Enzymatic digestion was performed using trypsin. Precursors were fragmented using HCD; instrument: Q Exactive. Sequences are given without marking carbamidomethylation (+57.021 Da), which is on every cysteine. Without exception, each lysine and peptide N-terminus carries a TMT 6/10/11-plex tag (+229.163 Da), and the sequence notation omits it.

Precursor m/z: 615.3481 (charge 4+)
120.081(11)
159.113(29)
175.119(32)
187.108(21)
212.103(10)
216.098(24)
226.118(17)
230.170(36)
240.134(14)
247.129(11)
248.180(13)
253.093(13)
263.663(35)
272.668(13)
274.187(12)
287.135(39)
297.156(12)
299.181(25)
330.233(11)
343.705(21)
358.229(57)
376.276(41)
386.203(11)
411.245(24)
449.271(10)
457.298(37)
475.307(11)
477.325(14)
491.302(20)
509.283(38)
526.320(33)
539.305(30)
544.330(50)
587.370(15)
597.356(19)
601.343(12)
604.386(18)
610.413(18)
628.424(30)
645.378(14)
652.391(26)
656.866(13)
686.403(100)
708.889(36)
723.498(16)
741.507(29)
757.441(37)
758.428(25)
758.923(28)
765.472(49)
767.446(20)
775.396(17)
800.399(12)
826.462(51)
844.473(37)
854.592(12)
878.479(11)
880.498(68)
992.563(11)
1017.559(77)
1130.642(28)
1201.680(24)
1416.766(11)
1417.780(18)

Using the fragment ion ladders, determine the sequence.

The precursor at m/z 615.3481, charge 4+, has a neutral mass of 2457.363 Da.

y series | from C-terminus | start H2O + H+ (19.018):
y1 175.119: +156.101 = R
y2 274.187: +99.068 = V
y3 411.245: +137.058 = H
y4 539.305: +128.060 = Q
y5 652.391: +113.086 = L/I
y6 765.472: +113.081 = L/I
y7 880.498: +115.026 = D
y8 1017.559: +137.061 = H
y9 1130.642: +113.083 = L/I
y10 1201.680: +71.038 = A
y12 1416.766: +215.086 = a gap consistent with N + T, or Q + S
Going from the last y ion to the whole peptide (MH+): 1041.60 = a gap, not read here

b series read N-terminus first; origin at a proton (1.007):
b1 358.229: +357.222 = Q with the terminal +229.16
b2 457.298: +99.069 = V
b3 544.330: +87.032 = S
b5 686.403: +142.073 = a mass that would fit A + A
b6 757.441: +71.038 = A
b7 844.473: +87.032 = S

The complement of y 1416.766 lies 198.14 from b 844.473: a mass that would fit V + V

Putting the steps together: QVS(142.073 Da)AS(198.14 Da)(215.086 Da)ALHDLLQHVR. This is not a full sequence. Mass does not tell L from I, so L stands for either.

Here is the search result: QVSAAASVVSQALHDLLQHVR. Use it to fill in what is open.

AA accounts for the 142.073 gap (calc. 142.074).
VV accounts for the 198.14 gap (calc. 198.137).
SQ accounts for the 215.086 gap (calc. 215.091).
The peptide's calculated mass is 2457.365 Da.

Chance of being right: 99%
Peak annotations: int. VS-CO (159.113), y1 (175.119), int. VS (187.108), int. SQ (216.098), tag ion (230.170), int. HD (253.093), y2 (274.187), int. SQA (287.135), a1 (330.233), b1 (358.229), int. VSQA (386.203), y3 (411.245), b2 (457.298), y8++ (509.283), b3-H2O (526.320), y4 (539.305), b3 (544.330), b4-H2O (597.356), y10++ (601.343), y5 (652.391), y11-NH3++ (656.866), b5 (686.403), y12++ (708.889), b6 (757.441), y13++ (758.428), y13++ 13C (758.923), y6 (765.472), b7-H2O (826.462), b7 (844.473), y16-NH3++ (878.479), y7 (880.498), y8 (1017.559), y9 (1130.642), y10 (1201.680), y12 (1416.766), y12 13C (1417.780)